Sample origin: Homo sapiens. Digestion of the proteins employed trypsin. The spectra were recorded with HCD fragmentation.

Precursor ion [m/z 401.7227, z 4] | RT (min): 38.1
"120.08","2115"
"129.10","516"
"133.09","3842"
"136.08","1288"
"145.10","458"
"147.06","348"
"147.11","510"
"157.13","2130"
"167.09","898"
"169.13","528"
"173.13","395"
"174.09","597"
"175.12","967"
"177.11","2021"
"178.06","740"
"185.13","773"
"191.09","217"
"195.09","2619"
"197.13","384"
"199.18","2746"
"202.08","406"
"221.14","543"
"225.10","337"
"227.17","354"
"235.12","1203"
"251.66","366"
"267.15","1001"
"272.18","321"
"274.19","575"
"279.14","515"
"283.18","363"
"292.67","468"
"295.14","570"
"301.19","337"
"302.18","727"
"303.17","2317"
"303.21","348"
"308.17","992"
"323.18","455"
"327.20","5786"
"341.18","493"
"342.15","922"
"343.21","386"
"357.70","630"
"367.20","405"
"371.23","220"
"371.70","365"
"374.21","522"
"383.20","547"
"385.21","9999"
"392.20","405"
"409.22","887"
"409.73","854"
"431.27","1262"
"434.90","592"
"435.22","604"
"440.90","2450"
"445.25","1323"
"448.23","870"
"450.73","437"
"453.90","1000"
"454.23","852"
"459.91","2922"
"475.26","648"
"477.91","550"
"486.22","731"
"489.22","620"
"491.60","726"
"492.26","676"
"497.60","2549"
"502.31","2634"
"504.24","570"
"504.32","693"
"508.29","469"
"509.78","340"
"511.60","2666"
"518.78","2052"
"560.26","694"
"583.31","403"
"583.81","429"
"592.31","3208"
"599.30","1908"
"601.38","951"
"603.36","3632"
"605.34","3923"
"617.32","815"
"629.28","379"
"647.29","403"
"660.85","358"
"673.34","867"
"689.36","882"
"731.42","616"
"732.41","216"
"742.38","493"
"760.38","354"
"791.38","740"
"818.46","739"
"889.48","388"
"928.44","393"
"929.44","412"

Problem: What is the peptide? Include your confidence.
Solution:
- IIGHFFASQTAQRK, 99%

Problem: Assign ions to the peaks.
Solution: 120.08: imm(F), 129.10: y1-H2O+, 147.11: y1+, 199.18: a2+, 227.17: b2+, 251.66: y4++, 302.18: y5++, 303.21: y2+, 308.17: internal IGH, 342.15: internal GHF, 357.70: y6-NH3++, 409.73: y7++, 431.27: y3+, 440.90: y11+++, 445.25: y8++, 459.91: y12+++, 489.22: internal GHFF, 492.26: b9-H2O++, 497.60: y13+++, 502.31: y4+, 509.78: y9-H2O++, 518.78: y9++, 583.31: y10-H2O++, 583.81: y10-H2O++ M+1, 592.31: y10++, 603.36: y5+, 660.85: y11++, 689.36: y12++, 731.42: y6+, 818.46: y7+, 889.48: y8+

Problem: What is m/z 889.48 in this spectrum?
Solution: m/z 889.48 = y8+; the last 8 residues (ASQTAQRK), charge 1+.

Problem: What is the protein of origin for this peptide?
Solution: Insulin-like growth factor 2 mRNA-binding protein 2 (IGF2BP2, Q9Y6M1), residues 561 to 574.